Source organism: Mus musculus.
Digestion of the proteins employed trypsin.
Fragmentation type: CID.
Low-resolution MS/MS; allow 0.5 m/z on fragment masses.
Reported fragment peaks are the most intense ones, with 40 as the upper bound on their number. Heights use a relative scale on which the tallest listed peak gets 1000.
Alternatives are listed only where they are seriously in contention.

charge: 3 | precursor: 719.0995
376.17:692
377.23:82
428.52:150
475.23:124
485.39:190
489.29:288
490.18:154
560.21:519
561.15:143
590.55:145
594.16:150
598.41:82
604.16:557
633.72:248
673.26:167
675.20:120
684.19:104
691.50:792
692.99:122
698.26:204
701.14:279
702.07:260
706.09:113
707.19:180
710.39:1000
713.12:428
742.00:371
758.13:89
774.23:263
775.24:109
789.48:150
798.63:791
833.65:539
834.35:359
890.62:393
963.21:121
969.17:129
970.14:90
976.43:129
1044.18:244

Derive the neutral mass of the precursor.
Subtract 1.00728 from the m/z and multiply the result by 3: 2154.277 Da.

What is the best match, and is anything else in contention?
[TMT6plex]-RGGNLELPLSDTLAIK[TMT6plex]
Est. probability: 0.99
Other possibilities: none found

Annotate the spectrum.
ion	m/z
y1	376.17
y1 iso1	377.23
b6 2+	428.52
b7 2+	485.39
y2	489.29
y3	560.21
y3 iso1	561.15
b9 2+	590.55
y9 2+	594.16
b10 2+	633.72
y4	673.26
b11 2+	691.50
precursor-H2O 3+	713.12
b12 2+	742.00
y5	774.23
y5 iso1	775.24
b13-H2O 2+	789.48
b13 2+	798.63
b14 2+	833.65
b15 2+	890.62
y7	976.43

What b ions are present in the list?
b6, b7, b9, b10, b11, b12, b13, b14 and b15.